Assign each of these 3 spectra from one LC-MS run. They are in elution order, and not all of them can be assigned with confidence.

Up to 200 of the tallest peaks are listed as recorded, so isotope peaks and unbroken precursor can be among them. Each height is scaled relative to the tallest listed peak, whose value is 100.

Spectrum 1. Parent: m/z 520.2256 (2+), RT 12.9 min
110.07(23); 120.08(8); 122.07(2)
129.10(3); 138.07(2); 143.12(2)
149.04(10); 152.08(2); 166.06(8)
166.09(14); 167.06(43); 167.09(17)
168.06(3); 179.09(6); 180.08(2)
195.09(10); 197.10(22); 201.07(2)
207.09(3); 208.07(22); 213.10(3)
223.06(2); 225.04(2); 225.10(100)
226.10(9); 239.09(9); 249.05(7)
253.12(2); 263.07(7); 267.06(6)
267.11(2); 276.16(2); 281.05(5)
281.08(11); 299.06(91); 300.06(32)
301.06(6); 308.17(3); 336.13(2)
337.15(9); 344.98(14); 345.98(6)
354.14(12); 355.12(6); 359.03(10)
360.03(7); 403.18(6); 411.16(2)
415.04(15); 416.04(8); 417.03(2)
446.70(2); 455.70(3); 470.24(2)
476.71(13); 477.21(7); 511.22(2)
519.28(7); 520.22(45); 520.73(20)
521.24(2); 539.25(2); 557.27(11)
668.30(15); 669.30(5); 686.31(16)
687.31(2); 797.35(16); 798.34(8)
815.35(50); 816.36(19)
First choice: SHEESH[Carbamidomethyl]KE
Confidence: likely
Fragment matches: 276.16 y2, 470.24 y3, 557.27 y4, 686.31 y5, 815.35 y6, 476.71 y7²⁺, 225.10 b2, 354.14 b3, 446.70 b7²⁺, 539.25 y4-H2O, 668.30 y5-H2O, 797.35 y6-H2O, 207.09 b2-H2O, 336.13 b3-H2O, 197.10 a2, 511.22 p-H2O²⁺, 520.22 p²⁺, 267.11 int HE, 110.07 Imm-H, 226.10 b2 iso1, 477.21 y7²⁺ iso1, 520.73 p²⁺ iso1, 669.30 y5-H2O iso1, 687.31 y5 iso1, 816.36 y6 iso1

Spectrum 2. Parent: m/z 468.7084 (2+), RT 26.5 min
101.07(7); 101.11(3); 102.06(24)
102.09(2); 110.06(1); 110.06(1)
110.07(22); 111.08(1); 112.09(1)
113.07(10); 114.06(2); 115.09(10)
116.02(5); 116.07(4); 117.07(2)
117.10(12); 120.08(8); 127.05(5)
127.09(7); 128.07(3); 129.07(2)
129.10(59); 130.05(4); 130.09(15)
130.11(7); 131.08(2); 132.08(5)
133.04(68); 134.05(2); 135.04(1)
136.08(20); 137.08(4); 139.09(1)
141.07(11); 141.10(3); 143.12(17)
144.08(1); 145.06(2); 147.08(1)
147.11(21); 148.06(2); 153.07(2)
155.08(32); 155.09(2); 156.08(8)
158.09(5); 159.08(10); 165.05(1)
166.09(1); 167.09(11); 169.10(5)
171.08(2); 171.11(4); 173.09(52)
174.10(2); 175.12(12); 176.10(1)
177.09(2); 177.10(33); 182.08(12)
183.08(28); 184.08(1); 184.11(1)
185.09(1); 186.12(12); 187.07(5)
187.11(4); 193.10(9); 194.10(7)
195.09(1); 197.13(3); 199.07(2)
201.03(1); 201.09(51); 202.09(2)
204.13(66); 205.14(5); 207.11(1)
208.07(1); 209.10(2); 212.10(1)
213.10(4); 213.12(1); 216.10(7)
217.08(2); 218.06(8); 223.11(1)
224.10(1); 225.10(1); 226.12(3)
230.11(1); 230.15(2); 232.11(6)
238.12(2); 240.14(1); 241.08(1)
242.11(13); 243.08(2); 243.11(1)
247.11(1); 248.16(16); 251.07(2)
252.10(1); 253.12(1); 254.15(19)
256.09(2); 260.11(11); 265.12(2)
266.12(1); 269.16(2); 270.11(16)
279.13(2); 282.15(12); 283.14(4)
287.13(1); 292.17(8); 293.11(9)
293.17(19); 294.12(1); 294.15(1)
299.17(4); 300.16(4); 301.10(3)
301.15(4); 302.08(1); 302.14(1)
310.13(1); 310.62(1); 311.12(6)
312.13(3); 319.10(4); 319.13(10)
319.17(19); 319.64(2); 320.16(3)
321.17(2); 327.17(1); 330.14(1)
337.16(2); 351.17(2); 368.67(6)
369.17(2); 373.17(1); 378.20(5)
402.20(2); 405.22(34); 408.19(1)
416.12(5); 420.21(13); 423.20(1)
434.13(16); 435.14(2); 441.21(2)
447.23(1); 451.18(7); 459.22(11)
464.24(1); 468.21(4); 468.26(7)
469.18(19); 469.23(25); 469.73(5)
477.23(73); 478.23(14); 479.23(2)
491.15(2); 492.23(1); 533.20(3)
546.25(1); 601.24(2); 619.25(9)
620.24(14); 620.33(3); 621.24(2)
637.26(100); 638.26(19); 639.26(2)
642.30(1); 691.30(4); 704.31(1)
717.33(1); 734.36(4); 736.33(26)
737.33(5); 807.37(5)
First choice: EAVC[Carbamidomethyl]GTDGK
Confidence: confident
Fragment matches: 147.11 y1, 204.13 y2, 420.21 y4, 477.23 y5, 637.26 y6, 736.33 y7, 368.67 y7²⁺, 807.37 y8, 201.09 b2, 300.16 b3, 129.10 y1-H2O, 130.09 y1-NH3, 186.12 y2-H2O, 187.11 y2-NH3, 301.15 y3-H2O, 302.14 y3-NH3, 402.20 y4-H2O, 459.22 y5-H2O, 230.11 y5-H2O²⁺, 619.25 y6-H2O, 620.24 y6-NH3, 310.13 y6-H2O²⁺, 310.62 y6-NH3²⁺, 183.08 b2-H2O, 282.15 b3-H2O, 102.06 a1, 173.09 a2, 131.08 int GT-CO, 141.07 int GT-H2O, 143.12 int AV-CO, 159.08 int GT, 171.11 int AV, 199.07 int TD-H2O, 217.08 int TD, 218.06 int C[Carbamidomethyl]G, 232.11 int VC[Carbamidomethyl]-CO, 260.11 int VC[Carbamidomethyl], 301.10 int C[Carbamidomethyl]GT-H2O, 319.10 int C[Carbamidomethyl]GT, 434.13 int C[Carbamidomethyl]GTD, 101.11 Imm-K, 133.04 Imm-C(cam), 130.11 y1-H2O iso1, 134.05 Imm-C(cam) iso1, 174.10 a2 iso1, 184.08 b2-H2O iso1, 202.09 b2 iso1, 205.14 y2 iso1, 369.17 y7²⁺ iso1, 435.14 int C[Carbamidomethyl]GTD iso1, 478.23 y5 iso1, 479.23 y5 iso2, 621.24 y6-NH3 iso1, 638.26 y6 iso1, 639.26 y6 iso2, 737.33 y7 iso1

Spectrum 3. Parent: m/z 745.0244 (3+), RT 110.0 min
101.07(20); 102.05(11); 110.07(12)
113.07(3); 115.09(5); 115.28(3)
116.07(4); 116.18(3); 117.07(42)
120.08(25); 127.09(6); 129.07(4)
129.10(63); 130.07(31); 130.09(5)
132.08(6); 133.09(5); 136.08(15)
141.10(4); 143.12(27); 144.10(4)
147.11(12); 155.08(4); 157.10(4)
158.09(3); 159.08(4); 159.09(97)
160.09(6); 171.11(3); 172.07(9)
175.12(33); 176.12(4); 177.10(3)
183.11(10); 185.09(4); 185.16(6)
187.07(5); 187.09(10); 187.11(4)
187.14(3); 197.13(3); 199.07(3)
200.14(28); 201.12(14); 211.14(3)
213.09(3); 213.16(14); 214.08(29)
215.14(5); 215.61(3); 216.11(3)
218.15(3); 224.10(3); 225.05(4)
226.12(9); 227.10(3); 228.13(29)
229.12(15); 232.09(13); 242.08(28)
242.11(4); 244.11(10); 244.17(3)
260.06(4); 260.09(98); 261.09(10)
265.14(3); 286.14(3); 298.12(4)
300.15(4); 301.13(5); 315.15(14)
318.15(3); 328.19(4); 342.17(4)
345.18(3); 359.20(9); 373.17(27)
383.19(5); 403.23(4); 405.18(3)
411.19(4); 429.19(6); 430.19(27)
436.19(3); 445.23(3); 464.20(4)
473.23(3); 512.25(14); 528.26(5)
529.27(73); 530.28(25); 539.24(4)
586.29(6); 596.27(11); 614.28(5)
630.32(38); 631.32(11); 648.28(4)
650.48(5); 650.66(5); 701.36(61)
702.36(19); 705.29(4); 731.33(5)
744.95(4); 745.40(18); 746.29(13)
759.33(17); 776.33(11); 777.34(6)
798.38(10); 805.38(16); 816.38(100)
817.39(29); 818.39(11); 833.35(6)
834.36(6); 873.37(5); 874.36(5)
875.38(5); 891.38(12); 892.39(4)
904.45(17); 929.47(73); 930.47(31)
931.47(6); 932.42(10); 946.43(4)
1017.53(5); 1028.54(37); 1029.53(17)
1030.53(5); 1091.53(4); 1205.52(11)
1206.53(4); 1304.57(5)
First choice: [Carbamidomethyl]-SDLGPSYGGWQVLDATPQER
Confidence: likely
Fragment matches: 175.12 y1, 529.27 y4, 265.14 y4²⁺, 630.32 y5, 701.36 y6, 816.38 y7, 929.47 y8, 1028.54 y9, 260.09 b2, 373.17 b3, 430.19 b4, 614.28 b6, 834.36 b8, 891.38 b9, 1205.52 b11, 158.09 y1-NH3, 512.25 y4-NH3, 798.38 y7-H2O, 242.08 b2-H2O, 596.27 b6-H2O, 759.33 b7-H2O, 873.37 b9-H2O, 117.07 a1, 232.09 a2, 345.18 a3, 127.09 int GP-CO, 143.12 int LG-CO, 155.08 int GP, 157.10 int PS-CO, 171.11 int LG, 185.09 int PS, 185.16 int VL-CO, 187.07 int DA, 200.14 int QV-CO, 201.12 int DL-CO, 213.16 int VL, 216.11 int GW-CO, 224.10 int GPS-H2O, 226.12 int PQ, 228.13 int QV, 229.12 int DL, 242.11 int GPS, 244.11 int GW, 286.14 int DLG, 300.15 int LDA, 301.13 int GGW, 315.15 int WQ, 328.19 int VLD, 383.19 int DLGP, 429.19 int GGWQ, 648.28 int PSYGGW, 101.07 Imm-Q, 102.05 Imm-E, 136.08 Imm-Y, 159.09 Imm-W, 160.09 Imm-W iso1, 176.12 y1 iso1, 261.09 b2 iso1, 530.28 y4 iso1, 631.32 y5 iso1, 702.36 y6 iso1, 817.39 y7 iso1, 818.39 y7 iso2, 930.47 y8 iso1, 931.47 y8 iso2, 1029.53 y9 iso1, 1030.53 y9 iso2, 1206.53 b11 iso1

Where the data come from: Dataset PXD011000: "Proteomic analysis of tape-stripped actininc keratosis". In terms of species, the sample is from Homo sapiens. Tape-stripped stratum corneum; RapiGest extraction with sonication and heating, TCEP reduction, iodoacetamide alkylation, trypsin digestion, Oasis HLB desalting; label-free LC-MS/MS on Q Exactive. The sample: material: skin stratum corneum (tape strip); clinical group: actinic keratosis lesion. The digesting enzyme was trypsin. Note that the data were acquired on Q Exactive with HCD fragmentation.